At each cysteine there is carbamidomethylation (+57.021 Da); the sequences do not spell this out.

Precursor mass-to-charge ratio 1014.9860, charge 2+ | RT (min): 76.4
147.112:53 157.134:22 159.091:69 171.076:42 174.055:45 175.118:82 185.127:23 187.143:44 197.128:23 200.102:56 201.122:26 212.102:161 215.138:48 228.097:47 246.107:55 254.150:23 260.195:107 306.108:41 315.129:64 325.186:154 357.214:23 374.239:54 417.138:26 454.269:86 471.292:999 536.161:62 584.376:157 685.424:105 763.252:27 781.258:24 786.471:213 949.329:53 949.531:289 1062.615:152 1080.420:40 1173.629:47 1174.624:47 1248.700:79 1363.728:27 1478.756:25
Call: SGTSW[Dioxidation]DDWLYTTLPNLK - highly likely
PTMs: dioxidation on W5
Chemical formula: C92H133N21O31
Calculated monoisotopic mass: 2027.9476 Da
Cleavages seen: 13 of 16
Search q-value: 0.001
Organism: Phaeodactylum tricornutum
Neutral mass: 2027.957 Da
Order not shown by the fragments: S1-T3, S4-W5
Matched peaks: 147.11 (y1), 159.09 (imm. W), 187.14 (int TL-CO), 197.13 (int TL-H2O), 212.10 (int PN), 215.14 (int TL), 228.10 (b3-H2O), 246.11 (b3), 260.20 (y2), 306.11 (int SW[Dioxidation]), 315.13 (b4-H2O), 325.19 (int LPN), 357.21 (y3-NH3), 374.24 (y3), 417.14 (int DDW), 454.27 (y4-NH3), 471.29 (y4), 536.16 (int SW[Dioxidation]DD), 584.38 (y5), 685.42 (y6), 763.25 (b7-H2O), 781.26 (b7), 786.47 (y7), 949.33 (b8-H2O), 949.53 (y8), 1062.62 (y9), 1080.42 (b9), 1248.70 (y10), 1363.73 (y11), 1478.76 (y12)

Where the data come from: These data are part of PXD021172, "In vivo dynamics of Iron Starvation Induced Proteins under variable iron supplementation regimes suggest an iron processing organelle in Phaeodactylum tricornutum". The sample was prepared from Phaeodactylum tricornutum. Sample details: material: cells. The enzyme used for digestion was trypsin. Run on Q Exactive Plus.